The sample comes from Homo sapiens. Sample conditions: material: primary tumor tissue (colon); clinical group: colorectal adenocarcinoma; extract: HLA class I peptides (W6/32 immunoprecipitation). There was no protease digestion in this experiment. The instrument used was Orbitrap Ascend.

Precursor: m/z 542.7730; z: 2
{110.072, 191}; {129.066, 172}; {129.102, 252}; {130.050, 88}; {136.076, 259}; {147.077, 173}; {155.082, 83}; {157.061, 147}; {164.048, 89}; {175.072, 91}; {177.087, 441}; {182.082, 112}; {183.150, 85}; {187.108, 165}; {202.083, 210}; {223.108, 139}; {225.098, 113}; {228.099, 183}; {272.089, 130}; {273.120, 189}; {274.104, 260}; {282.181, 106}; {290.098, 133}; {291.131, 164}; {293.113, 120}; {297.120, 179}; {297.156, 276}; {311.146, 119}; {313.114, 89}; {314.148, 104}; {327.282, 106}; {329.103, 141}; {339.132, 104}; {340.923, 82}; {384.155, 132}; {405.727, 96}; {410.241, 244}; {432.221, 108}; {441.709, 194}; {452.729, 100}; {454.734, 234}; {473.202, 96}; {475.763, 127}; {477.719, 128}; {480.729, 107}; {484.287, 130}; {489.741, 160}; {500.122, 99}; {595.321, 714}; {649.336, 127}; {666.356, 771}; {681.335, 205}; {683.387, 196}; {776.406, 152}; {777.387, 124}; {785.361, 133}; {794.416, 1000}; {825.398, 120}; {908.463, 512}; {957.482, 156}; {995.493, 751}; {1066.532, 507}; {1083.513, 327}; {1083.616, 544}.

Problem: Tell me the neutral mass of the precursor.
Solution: First m/z − 1.00728, then × 2: 1083.531 Da.

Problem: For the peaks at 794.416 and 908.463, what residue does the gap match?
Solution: The interval measures 114.047 and matches asparagine (N), residue mass 114.043.

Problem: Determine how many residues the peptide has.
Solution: It has 11 residues.

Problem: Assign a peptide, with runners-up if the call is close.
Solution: LPAQGQAQNSA
Probability correct: 0.98
Lower-ranked matches: n/a

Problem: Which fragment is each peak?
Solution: {"177.087": "y2", "291.131": "y3", "282.181": "b3", "410.241": "b4", "595.321": "b6", "666.356": "b7", "794.416": "b8", "908.463": "b9", "995.493": "b10", "273.120": "y3-18", "274.104": "y3-17", "473.202": "y5-17", "785.361": "y8-18", "649.336": "b7-17", "776.406": "b8-18", "777.387": "b8-17", "183.150": "a2", "202.083": "internal NS", "297.156": "internal PAQ", "314.148": "internal QGQ"}

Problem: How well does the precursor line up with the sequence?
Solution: Calculation gives m/z 542.7727, hence an error of +0.5 ppm.

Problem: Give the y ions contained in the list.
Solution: y2 and y3.

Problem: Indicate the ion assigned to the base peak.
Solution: That's b8 at m/z 794.416, in other words the first 8 residues (LPAQGQAQ), charge 1+.